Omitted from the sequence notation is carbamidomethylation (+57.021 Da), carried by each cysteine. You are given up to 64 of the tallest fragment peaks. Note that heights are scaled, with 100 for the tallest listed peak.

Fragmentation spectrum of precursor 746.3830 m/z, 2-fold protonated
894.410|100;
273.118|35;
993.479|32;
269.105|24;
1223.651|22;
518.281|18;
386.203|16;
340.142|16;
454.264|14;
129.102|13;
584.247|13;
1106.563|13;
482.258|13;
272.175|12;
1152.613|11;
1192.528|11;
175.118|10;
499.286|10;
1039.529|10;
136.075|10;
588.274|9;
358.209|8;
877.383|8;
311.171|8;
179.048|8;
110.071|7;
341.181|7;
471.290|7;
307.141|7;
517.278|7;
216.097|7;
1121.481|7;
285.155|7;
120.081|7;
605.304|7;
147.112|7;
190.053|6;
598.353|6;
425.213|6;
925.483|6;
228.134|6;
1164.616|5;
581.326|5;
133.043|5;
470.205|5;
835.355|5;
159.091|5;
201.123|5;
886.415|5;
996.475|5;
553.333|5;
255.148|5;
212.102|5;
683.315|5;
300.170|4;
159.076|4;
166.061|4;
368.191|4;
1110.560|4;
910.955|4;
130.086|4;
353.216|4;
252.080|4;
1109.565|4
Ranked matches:
- TGNLLVPNVNYCK: secure, 99%
Intensity explained: 56%; Bond coverage: 10 of 12; Measured neutral mass: 1490.751 Da; Order taken from the database: T1-G2, P7-N8
Fragment ions:
894.410|100 (y7);
273.118|35 (b3);
993.479|32 (y8);
269.105|24 (?);
1223.651|22 (?);
518.281|18 (?);
386.203|16 (b4);
340.142|16 (?);
454.264|14 (?);
129.102|13 (y1-H2O);
584.247|13 (y4);
1106.563|13 (y9);
482.258|13 (b5-NH3);
272.175|12 (?);
1152.613|11 (?);
1192.528|11 (?);
175.118|10 (?);
499.286|10 (b5);
1039.529|10 (?);
136.075|10 (imm Y);
588.274|9 (internal PNVNY);
358.209|8 (a4);
877.383|8 (y7-NH3);
311.171|8 (internal VPN);
179.048|8 (?);
110.071|7 (?);
341.181|7 (?);
471.290|7 (a5);
307.141|7 (y2);
517.278|7 (?);
216.097|7 (?);
1121.481|7 (?);
285.155|7 (internal GNL);
120.081|7 (?);
605.304|7 (?);
147.112|7 (y1);
190.053|6 (?);
598.353|6 (b6);
425.213|6 (internal PNVN);
925.483|6 (?);
228.134|6 (internal NL);
1164.616|5 (?);
581.326|5 (b6-NH3);
133.043|5 (imm C(cam));
470.205|5 (y3);
835.355|5 (?);
159.091|5 (?);
201.123|5 (?);
886.415|5 (?);
996.475|5 (?);
553.333|5 (?);
255.148|5 (?);
212.102|5 (internal PN);
683.315|5 (y5);
300.170|4 (?);
159.076|4 (b2);
166.061|4 (?);
368.191|4 (b4-H2O);
1110.560|4 (?);
910.955|4 (?);
130.086|4 (y1-NH3);
353.216|4 (?);
252.080|4 (?);
1109.565|4 (?)

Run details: Source organism: Actinia fragacea. Experimental condition: material: nematocysts; extract: SDT buffer protein extract, trypsin digest. Proteins were digested with trypsin. MS instrument: Q Exactive HF.